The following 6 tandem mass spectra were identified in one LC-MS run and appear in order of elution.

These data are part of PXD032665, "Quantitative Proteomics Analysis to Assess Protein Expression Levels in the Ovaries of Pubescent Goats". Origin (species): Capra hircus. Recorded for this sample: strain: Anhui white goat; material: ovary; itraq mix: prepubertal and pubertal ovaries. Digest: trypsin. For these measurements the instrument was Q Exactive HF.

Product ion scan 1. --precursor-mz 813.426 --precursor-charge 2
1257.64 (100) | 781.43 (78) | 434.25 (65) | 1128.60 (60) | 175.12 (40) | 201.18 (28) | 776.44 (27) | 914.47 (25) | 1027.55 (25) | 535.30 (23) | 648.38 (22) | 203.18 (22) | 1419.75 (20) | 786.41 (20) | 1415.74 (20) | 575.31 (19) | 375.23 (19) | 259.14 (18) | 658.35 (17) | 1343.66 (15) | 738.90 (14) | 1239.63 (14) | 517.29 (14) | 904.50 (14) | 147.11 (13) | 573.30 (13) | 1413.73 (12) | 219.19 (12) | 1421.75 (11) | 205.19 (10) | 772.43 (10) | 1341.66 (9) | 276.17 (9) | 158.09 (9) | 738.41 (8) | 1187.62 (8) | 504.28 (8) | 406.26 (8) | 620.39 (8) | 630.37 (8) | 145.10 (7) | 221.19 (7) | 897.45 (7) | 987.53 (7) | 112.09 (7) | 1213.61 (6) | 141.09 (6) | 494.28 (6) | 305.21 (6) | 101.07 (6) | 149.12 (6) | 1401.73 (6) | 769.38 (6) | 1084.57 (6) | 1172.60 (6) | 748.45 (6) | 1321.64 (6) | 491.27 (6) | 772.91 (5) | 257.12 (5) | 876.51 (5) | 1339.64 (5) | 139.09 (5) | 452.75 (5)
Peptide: (itraq8)-ETLQQM(ox)AEVTR (99%)
Calculated mass: 1624.8397 Da | Bonds covered: 10 of 10 | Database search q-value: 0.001
Explained peaks:
m/z 101.07: Imm-Q
m/z 112.09: Imm-R-NH3
m/z 158.09: y1-NH3
m/z 175.12: y1
m/z 259.14: y2-NH3
m/z 276.17: y2
m/z 375.23: y3
m/z 406.26: a1
m/z 434.25: b1
m/z 504.28: y4
m/z 517.29: b2-H2O
m/z 535.30: b2
m/z 575.31: y5
m/z 620.39: a3
m/z 630.37: b3-H2O
m/z 648.38: b3
m/z 658.35: y6-CH4SO
m/z 748.45: a4
m/z 776.44: b4
m/z 781.43: p-CH4SO²⁺
m/z 786.41: y7-CH4SO
m/z 876.51: a5
m/z 904.50: b5
m/z 914.47: y8-CH4SO
m/z 987.53: b6-CH4SO
m/z 1027.55: y9-CH4SO
m/z 1128.60: y10-CH4SO
m/z 1187.62: b8-CH4SO

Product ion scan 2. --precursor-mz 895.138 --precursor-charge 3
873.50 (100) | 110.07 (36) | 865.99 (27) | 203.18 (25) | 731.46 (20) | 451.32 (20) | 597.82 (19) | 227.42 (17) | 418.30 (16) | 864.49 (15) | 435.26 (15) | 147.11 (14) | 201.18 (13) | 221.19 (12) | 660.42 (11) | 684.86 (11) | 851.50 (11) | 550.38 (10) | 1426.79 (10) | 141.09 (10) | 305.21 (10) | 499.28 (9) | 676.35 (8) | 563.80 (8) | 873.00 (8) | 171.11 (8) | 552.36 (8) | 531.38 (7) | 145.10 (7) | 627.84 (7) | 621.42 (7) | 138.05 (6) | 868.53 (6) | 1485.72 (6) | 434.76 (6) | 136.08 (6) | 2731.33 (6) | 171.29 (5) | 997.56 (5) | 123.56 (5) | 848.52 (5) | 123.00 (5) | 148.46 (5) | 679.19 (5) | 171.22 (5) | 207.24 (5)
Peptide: (itraq8)-LLEAHEEQNVDSYTEAVK(itraq8) (99%)
Calculated mass: 2682.3962 Da | Bonds covered: 13 of 17 | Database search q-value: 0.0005
Explained peaks:
m/z 110.07: Imm-H
m/z 136.08: Imm-Y
m/z 305.21: tag ion
m/z 418.30: b1
m/z 434.76: b5²⁺
m/z 451.32: y1
m/z 499.28: b6²⁺
m/z 531.38: b2
m/z 550.38: y2
m/z 563.80: b7²⁺
m/z 621.42: y3
m/z 627.84: b8²⁺
m/z 660.42: b3
m/z 676.35: b9-NH3²⁺
m/z 684.86: b9²⁺
m/z 731.46: b4
m/z 851.50: y5
m/z 868.53: b5
m/z 997.56: b6

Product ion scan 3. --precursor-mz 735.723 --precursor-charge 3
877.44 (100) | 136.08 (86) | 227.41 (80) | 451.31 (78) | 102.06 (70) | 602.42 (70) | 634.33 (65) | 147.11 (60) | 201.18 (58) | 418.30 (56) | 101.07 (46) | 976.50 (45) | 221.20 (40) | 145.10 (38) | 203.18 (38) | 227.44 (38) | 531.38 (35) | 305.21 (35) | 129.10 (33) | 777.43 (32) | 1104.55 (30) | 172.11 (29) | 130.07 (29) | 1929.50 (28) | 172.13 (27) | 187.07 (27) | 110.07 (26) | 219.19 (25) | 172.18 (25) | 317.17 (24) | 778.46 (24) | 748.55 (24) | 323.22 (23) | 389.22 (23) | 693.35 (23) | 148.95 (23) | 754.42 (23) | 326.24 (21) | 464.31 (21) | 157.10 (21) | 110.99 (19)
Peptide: (itraq8)-AEEWGVQYVETSAK(itraq8) (90%)
Calculated mass: 2204.1575 Da | Bonds covered: 5 of 13 | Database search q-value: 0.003 | Protein match: small monomeric GTPase (RALB, A0A8C2PJ72) | Residues: 297-310 | Species: Capra hircus
Explained peaks:
m/z 101.07: Imm-Q
m/z 102.06: Imm-E
m/z 136.08: Imm-Y
m/z 305.21: tag ion
m/z 451.31: y1
m/z 634.33: b3
m/z 877.44: b5
m/z 976.50: b6
m/z 1104.55: b7

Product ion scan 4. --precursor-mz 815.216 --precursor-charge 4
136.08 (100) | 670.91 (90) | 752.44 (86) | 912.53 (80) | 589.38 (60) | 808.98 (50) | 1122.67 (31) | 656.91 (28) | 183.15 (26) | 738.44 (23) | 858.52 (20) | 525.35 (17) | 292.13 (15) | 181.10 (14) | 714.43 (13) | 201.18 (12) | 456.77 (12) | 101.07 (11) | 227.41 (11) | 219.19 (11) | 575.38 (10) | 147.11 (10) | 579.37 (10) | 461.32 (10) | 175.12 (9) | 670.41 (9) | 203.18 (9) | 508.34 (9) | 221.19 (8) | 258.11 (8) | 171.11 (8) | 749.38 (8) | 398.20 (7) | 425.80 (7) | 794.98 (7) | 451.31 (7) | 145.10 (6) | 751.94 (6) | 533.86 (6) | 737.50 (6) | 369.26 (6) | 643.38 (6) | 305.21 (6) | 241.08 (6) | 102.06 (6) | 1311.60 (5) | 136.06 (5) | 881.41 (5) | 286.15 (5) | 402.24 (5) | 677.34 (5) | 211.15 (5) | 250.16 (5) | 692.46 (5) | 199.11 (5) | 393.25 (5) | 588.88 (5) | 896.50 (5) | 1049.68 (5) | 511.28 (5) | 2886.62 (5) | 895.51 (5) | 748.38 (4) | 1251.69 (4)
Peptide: (itraq8)-K(itraq8)LAQQYYLVYQEPIPTAQLVQR (99%)
Calculated mass: 3256.8433 Da | Bonds covered: 16 of 21 | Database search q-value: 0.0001 | Protein match: Proteasome subunit alpha type (PSMA2, A0A452ECN4) | Residues: 92-113 | Species: Capra hircus
Explained peaks:
m/z 101.07: Imm-Q
m/z 102.06: Imm-E
m/z 136.08: Imm-Y
m/z 171.11: internal-PT-CO
m/z 175.12: y1
m/z 181.10: internal-PT-H2O
m/z 199.11: internal-PT
m/z 258.11: internal-QE
m/z 286.15: y2-NH3
m/z 292.13: internal-QY
m/z 305.21: tag ion
m/z 369.26: b1²⁺
m/z 398.20: internal-PTAQ
m/z 402.24: y3
m/z 425.80: b2²⁺
m/z 456.77: y8²⁺
m/z 461.32: b3²⁺
m/z 525.35: b4²⁺
m/z 589.38: b5²⁺
m/z 643.38: y5
m/z 670.91: b6²⁺
m/z 714.43: y6
m/z 737.50: b1
m/z 752.44: b7²⁺
m/z 808.98: b8²⁺
m/z 858.52: b9²⁺
m/z 895.51: y8-NH3
m/z 912.53: y8
m/z 1049.68: b4
m/z 1122.67: y10
m/z 1251.69: y11
Apparently also in the isolation window: (itraq8)-GEADAMSLDGGYLYIAGK(itraq8) (3+), giving y1 451.31, y2 508.34, y3 579.37, b4 677.34, y4 692.46, b5 748.38

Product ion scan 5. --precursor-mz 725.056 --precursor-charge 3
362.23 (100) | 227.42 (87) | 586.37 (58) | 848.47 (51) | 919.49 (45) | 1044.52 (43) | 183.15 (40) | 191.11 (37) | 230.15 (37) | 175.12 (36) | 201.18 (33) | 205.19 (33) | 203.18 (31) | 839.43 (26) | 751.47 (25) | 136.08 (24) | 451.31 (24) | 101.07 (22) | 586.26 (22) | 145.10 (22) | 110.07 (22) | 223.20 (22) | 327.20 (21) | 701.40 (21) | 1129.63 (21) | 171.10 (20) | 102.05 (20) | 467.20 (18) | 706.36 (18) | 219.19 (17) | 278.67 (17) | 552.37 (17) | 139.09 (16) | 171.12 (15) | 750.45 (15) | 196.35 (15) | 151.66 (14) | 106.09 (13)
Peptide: (itraq8)-GPPPFEDPLAFDGLGLAR (90%)
Calculated mass: 2172.1522 Da | Bonds covered: 7 of 17 | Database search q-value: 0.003
Explained peaks:
m/z 102.05: Imm-E
m/z 175.12: y1
m/z 362.23: b1
m/z 586.37: y6
m/z 701.40: y7
m/z 848.47: y8
m/z 919.49: y9
m/z 1044.52: b7
m/z 1129.63: y11

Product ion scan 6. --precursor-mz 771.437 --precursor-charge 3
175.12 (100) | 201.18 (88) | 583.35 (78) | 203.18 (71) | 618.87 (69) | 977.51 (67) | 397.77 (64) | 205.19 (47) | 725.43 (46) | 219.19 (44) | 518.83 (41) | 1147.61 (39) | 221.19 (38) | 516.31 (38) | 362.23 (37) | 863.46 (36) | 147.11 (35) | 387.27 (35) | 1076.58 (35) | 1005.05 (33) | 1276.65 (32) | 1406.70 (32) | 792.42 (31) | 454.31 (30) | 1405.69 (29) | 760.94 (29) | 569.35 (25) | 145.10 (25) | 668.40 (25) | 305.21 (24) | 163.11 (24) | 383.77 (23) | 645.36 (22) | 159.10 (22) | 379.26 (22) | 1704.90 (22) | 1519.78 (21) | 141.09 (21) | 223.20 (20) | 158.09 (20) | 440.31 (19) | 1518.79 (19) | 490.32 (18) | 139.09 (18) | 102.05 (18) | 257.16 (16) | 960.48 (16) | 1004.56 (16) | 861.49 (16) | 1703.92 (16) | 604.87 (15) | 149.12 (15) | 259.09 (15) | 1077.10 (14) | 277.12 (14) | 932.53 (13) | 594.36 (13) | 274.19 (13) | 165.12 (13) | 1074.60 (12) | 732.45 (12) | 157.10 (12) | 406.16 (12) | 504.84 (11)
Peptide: (itraq8)-GK(itraq8)IEEAVNAFEELVR (99%)
Calculated mass: 2311.2997 Da | Bonds covered: 14 of 14 | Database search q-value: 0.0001 | Protein match: Aspartyl/asparaginyl beta-hydroxylase (ASPH, A0A452GAT4) | Residues: 349-363 | Species: Capra hircus
Explained peaks:
m/z 102.05: Imm-E
m/z 158.09: y1-NH3
m/z 175.12: y1
m/z 257.16: y2-NH3
m/z 259.09: internal-EE
m/z 274.19: y2
m/z 277.12: internal-FE
m/z 362.23: b1
m/z 387.27: y3
m/z 397.77: b2²⁺
m/z 406.16: internal-FEE
m/z 454.31: b3²⁺
m/z 516.31: y4
m/z 518.83: b4²⁺
m/z 583.35: b5²⁺
m/z 618.87: b6²⁺
m/z 645.36: y5
m/z 668.40: b7²⁺
m/z 725.43: b8²⁺
m/z 760.94: b9²⁺
m/z 792.42: y6
m/z 863.46: y7
m/z 960.48: y8-NH3
m/z 977.51: y8
m/z 1076.58: y9
m/z 1147.61: y10
m/z 1276.65: y11
m/z 1405.69: y12
m/z 1406.70: y12 M+1
m/z 1518.79: y13
m/z 1519.78: y13 M+1